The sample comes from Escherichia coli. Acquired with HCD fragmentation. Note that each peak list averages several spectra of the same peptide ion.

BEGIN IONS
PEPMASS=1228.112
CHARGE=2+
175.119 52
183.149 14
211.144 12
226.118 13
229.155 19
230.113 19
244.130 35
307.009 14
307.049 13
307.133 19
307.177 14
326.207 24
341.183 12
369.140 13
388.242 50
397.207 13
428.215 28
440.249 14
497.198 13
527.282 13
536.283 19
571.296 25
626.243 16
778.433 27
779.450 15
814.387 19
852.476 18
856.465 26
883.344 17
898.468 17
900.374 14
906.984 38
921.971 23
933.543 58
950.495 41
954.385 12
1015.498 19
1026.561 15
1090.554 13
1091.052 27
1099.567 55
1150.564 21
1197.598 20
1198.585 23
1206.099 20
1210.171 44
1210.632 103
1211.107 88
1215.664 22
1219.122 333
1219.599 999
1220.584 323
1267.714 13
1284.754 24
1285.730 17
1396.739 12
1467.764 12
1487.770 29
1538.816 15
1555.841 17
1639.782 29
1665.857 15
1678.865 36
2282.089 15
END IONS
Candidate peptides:
1) QEQQEQEAAELQAVTAIAEGRR (confidence 0.90)
Chemical formula: C100H167N33O39; Share of listed intensity explained: 58%; Backbone bonds with an ion: 6 of 21; Protein: DNA-directed RNA polymerase subunit omega (rpoZ, P0A800); Position in protein: 70-91
Assignments: 1219.599 = parent-NH3++, 1219.122 = parent-H2O++, 1099.567 = y20++, 175.119 = y1+, 388.242 = y3+, 906.984 = y17++, 778.433 = y15++, 1091.052 = y20-NH3++, 856.465 = y8-NH3+, 571.296 = y5-NH3+, 1284.754 = y12+, 230.113 = a2+, 898.468 = y17-NH3++, 883.344 = b7-NH3+, 626.243 = b5-NH3+, 1026.561 = y10-NH3+, 900.374 = b7+, 1267.714 = y12-NH3+, 1090.554 = y20-H2O++, 369.140 = b3-NH3+, 497.198 = b4-NH3+, 954.385 = b8-NH3+